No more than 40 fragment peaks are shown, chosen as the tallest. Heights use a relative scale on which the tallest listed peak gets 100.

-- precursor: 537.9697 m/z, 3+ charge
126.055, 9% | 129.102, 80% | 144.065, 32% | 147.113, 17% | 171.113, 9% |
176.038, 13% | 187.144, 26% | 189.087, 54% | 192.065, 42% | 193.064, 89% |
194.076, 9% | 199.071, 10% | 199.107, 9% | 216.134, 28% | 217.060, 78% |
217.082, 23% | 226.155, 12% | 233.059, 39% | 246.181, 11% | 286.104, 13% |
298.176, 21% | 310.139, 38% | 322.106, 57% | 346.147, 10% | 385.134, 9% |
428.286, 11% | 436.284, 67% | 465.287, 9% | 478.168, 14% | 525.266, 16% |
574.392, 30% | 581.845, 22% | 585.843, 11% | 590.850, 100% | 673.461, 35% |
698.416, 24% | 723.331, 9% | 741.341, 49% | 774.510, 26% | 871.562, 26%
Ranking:
  DTSKPPDPTVTKVVK 0.99
Modified residues: none; Chemical formula: C71H122N18O24; Calculated mass: 1610.8879 Da; Precursor error: -0.4 ppm; Explained intensity: 61%; Bond coverage: 8 of 14; Organism: Diaphorina citri; Observed mass: 1610.887 Da; Order not fixed by the main ion series: D1-T2, S3-K4, P5-D7, T11-V13
Ions assigned:
y1-H2O: 129.102
y1: 147.113
internal PT-CO: 171.113
a2: 189.087
b2-H2O: 199.071
internal PT: 199.107
internal SK: 216.134
b2: 217.082
internal KP: 226.155
y2: 246.181
b3-H2O: 286.104
internal PTV: 298.176
internal PPD: 310.139
internal VTKV: 428.286
y8++: 436.284
y5: 574.392
y11-H2O++: 581.845
y11++: 590.850
y6: 673.461
y13++: 698.416
b7-H2O: 723.331
b7: 741.341
y7: 774.510
y8: 871.562

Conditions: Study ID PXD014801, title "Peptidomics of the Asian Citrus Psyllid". The sample is from Diaphorina citri. The peptides under study were measured in the absence of a protease digestion step. MS/MS acquired on Orbitrap Fusion Lumos.